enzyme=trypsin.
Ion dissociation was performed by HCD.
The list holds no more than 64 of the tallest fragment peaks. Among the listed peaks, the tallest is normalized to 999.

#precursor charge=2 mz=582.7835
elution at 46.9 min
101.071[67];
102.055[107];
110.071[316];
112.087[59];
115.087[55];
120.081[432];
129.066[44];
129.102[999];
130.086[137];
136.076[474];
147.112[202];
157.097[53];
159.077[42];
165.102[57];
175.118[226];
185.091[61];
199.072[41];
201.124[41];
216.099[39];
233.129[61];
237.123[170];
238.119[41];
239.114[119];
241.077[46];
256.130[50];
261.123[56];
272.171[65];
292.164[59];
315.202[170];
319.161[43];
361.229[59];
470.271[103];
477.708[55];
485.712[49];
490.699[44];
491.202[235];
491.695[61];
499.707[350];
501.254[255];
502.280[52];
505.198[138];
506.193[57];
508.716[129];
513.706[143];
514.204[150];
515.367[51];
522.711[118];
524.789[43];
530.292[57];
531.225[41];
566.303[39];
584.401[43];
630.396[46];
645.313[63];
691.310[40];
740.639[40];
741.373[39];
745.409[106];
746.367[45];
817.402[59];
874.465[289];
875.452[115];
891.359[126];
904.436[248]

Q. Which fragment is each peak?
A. [(147.112, "y1"), (315.202, "y3"), (530.292, "y5"), (645.313, "y6"), (746.367, "y7"), (817.402, "y8"), (904.436, "y9"), (261.123, "b2"), (129.102, "y1-H2O"), (130.086, "y1-NH3"), (201.124, "y2-NH3"), (233.129, "a2"), (238.119, "int(PSA-H2O)"), (256.130, "int(PSA)"), (136.076, "Imm-Y")]

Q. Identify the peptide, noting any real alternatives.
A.
- YPSATN(+0.98)NTPAK, 95%
- YPSATNN(+0.98)TPAK, 5%
Localization is not certain.

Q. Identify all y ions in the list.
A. y1, y3, y5, y6, y7, y8 and y9.

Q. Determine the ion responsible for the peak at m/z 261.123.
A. m/z 261.123 is b2: the first 2 residues (YP), charge 1+.